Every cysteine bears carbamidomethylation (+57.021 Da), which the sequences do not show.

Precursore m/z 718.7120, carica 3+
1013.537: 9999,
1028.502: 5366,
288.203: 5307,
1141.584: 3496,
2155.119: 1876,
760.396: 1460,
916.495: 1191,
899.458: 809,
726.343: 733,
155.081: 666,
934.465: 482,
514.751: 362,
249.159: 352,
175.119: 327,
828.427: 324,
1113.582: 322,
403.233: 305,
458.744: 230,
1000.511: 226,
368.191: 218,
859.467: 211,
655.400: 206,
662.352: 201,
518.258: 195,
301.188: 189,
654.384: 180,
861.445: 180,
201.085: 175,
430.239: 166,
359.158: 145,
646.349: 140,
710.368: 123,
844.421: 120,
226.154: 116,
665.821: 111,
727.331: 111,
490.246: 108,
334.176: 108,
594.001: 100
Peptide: GSDDVRVVAELPGVNKDDLR (prob. 0.99)
Chemical formula: C90H152N28O33 | Intensity explained: 85% | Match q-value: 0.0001 | Species: Nitrososphaera viennensis | Residues the ladder does not order: G1-V8
Interpreted peaks:
ion	m/z
PG internal	155.081
y1+	175.119
AE internal	201.085
y2+	288.203
KDD internal	359.158
PGVN internal	368.191
y3+	403.233
y7++	430.239
y8++	458.744
b10++	514.751
y4+	518.258
y5+	646.349
y6+	760.396
b8+	828.427
y7+	859.467
b9+	899.458
y8+	916.495
a10+	1000.511
y9+	1013.537
b10+	1028.502
b11+	1141.584

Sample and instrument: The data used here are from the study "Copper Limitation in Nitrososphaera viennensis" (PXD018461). Species sampled: Nitrososphaera viennensis EN76. Enzyme: trypsin. Recorded on Q Exactive Plus. Peaks come from MaxQuant's processed lists, in which most multiply charged fragments are given as 1+.